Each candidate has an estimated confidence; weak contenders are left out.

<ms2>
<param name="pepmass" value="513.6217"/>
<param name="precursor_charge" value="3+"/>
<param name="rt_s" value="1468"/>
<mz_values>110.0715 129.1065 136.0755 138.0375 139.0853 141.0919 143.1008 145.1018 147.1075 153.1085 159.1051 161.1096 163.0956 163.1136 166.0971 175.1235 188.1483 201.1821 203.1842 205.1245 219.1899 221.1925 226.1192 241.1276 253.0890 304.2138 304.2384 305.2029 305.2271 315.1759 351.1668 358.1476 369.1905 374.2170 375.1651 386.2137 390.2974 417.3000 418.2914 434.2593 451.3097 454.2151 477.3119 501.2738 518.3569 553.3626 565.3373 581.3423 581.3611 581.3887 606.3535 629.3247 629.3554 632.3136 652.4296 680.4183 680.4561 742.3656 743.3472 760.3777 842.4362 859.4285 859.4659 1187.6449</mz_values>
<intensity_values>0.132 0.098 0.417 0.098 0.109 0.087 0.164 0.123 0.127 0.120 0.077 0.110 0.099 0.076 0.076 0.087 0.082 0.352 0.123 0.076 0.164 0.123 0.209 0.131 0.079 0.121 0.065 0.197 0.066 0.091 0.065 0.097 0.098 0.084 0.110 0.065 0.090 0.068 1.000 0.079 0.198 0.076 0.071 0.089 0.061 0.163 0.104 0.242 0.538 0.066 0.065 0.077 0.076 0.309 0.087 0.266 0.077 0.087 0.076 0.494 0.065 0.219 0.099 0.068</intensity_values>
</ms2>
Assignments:
375.1651	y(3)
632.3136	y(5)
760.3777	y(6)
859.4285	y(7)
418.2914	b(1)
581.3611	b(2)
680.4183	b(3)
358.1476	y(3)-NH3
742.3656	y(6)-H2O
743.3472	y(6)-NH3
390.2974	a(1)
553.3626	a(2)
652.4296	a(3)
226.1192	internal PQ
386.2137	internal QTR
136.0755	imm Y
Candidate peptides:
  (+304.21)-LYVVQTRPQM 0.99
PTMs: an iTRAQ 8-plex tag on the N-terminus | Molecular formula: C62[13C]7H115N18[15N]O18S | Calculated monoisotopic mass: 1537.8593 Da | Precursor mass error: -10.4 ppm | Explained intensity: 45% | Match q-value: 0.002 | Protein: Uncharacterized protein (Ahy_B03g062802, A0A444ZVR5) | Taxon: Arachis hypogaea | Precursor neutral mass: 1537.843 Da | Order not fixed by the main ion series: T6-R7, P8-M10

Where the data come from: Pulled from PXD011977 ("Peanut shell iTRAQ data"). Taxon: Arachis hypogaea. Conditions of this sample: run type: fraction series; material: shell; extract: high-pH reversed-phase peptide fraction; itraq channels: mixed treatment conditions. Cleavage enzyme: trypsin. Mass spectrometer used: TripleTOF 5600.